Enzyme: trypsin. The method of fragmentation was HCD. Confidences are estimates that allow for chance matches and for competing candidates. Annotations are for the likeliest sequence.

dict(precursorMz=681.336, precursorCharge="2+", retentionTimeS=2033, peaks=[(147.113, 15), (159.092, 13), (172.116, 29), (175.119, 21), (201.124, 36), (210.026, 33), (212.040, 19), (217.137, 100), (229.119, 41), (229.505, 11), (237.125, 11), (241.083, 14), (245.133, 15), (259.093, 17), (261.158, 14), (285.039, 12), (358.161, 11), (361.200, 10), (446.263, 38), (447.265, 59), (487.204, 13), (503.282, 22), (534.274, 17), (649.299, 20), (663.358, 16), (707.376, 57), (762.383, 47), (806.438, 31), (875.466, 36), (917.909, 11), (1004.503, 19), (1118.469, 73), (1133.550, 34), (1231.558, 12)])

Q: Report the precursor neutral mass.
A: From (m/z − 1.00728) × 2 we get 1360.657 Da.

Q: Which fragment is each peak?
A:
- y1, 175.12
- a2, 201.12
- b2, 229.12
- b3, 358.16
- b4, 487.20
- y4, 534.27
- y5, 649.30
- y6, 762.38
- y7, 875.47
- y8, 1004.50
- y9, 1133.55

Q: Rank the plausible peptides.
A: VEEEIIDMIDR (confidence 0.99)

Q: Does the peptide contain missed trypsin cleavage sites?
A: No.